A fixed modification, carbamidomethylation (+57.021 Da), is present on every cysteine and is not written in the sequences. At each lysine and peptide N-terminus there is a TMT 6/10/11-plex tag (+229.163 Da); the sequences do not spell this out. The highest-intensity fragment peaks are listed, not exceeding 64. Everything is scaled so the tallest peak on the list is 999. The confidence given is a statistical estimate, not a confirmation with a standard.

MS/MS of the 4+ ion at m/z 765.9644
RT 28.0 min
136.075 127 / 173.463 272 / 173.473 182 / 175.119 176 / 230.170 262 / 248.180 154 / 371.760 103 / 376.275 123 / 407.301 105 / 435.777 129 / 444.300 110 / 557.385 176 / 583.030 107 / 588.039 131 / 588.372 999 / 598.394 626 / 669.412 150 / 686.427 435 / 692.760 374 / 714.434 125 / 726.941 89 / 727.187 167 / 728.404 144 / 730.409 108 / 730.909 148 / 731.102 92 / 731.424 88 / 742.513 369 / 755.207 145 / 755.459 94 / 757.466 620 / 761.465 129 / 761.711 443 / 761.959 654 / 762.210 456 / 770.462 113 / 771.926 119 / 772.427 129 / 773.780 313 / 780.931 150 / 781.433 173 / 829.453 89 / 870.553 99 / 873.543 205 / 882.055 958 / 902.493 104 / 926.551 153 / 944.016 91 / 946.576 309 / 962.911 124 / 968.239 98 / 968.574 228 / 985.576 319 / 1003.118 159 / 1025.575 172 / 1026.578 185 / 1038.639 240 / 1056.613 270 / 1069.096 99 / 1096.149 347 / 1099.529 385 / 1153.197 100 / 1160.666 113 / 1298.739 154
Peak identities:
m/z 175.119: y1+
m/z 230.170: cleaved tag
m/z 371.760: y4++
m/z 444.300: b2+
m/z 557.385: b3+
m/z 588.372: y11+++
m/z 669.412: b14+++
m/z 686.427: b4+
m/z 692.760: y14+++
m/z 731.102: y15+++
m/z 742.513: y4+
m/z 757.466: b5+
m/z 761.465: precursor-H2O++++
m/z 761.711: precursor-NH3++++
m/z 761.959: precursor-NH3++++ iso1
m/z 762.210: precursor-NH3++++ iso2
m/z 773.780: b17+++
m/z 870.553: b6+
m/z 873.543: y11-NH3++
m/z 882.055: y11++
m/z 946.576: y12++
m/z 962.911: b20+++
m/z 985.576: b7+
m/z 1003.118: y13++
m/z 1038.639: y14++
m/z 1056.613: b8+
m/z 1096.149: y15++
m/z 1298.739: b10+
Best candidate: TLLEAIDAIEPPKRPTDKPLR
Estimated probability: 0.99
Modified residues: only the fixed ones
Chemical formula: C130[13C]12H241N32[15N]3O38
Intensity explained: 62%
Bonds covered: 12 of 20
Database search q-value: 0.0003
Stretches of unproven order: T1-L2, P11-R14, P15-D17, K18-L20

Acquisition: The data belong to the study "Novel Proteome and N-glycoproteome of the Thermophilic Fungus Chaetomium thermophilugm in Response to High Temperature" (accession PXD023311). The sample originates from Thermochaetoides thermophila. Conditions of this sample: strain: CGMCC 3.17990; material: mycelium; medium: CCM medium; time: 3 days growth; temperature: 30, 50 and 55 °C mixed in one TMT set; fraction: 17. The protease used was trypsin. Setup: Q Exactive Plus, HCD.